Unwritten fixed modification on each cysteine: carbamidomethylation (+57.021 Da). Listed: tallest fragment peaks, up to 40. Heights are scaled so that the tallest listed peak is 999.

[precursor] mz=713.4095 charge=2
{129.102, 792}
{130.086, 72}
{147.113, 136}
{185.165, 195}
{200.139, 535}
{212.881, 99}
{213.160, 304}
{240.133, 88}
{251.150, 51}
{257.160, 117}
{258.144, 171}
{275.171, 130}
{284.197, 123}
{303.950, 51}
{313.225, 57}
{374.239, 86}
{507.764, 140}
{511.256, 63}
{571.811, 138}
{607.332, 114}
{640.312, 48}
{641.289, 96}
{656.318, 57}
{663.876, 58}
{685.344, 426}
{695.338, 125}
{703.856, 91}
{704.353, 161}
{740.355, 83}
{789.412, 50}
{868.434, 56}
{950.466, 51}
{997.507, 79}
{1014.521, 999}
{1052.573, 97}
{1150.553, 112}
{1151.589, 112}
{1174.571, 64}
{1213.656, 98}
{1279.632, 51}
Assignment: VLAKPQNTAEVQK (0.99)
Modified residues: none
Chemical formula: C62H108N18O20
Calculated monoisotopic mass: 1424.7987 Da
Precursor error: +4.0 ppm
Protein: Poliovirus receptor (PVR, P15151)
Residues: 141-153
Observed mass: 1424.804 Da
Assignments: 129.102 is y1-H2O+, 130.086 is y1-NH3+, 147.113 is y1+, 185.165 is a2+, 200.139 is int(AK), 213.160 is b2+, 257.160 is y2-H2O+, 258.144 is y2-NH3+, 275.171 is y2+, 284.197 is b3+, 313.225 is int(LAK), 374.239 is y3+, 507.764 is y9++, 571.811 is y10++, 607.332 is y11++, 641.289 is int(PQNTAE), 663.876 is y12++, 789.412 is y7+, 1014.521 is y9+, 1052.573 is b10+, 1213.656 is y11+

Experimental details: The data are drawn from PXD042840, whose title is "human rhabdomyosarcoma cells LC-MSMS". Taxonomy: Homo sapiens. The sample: run type: blank. Enzyme used for proteolysis: trypsin. Precursors were fragmented using HCD; instrument: Q Exactive HF.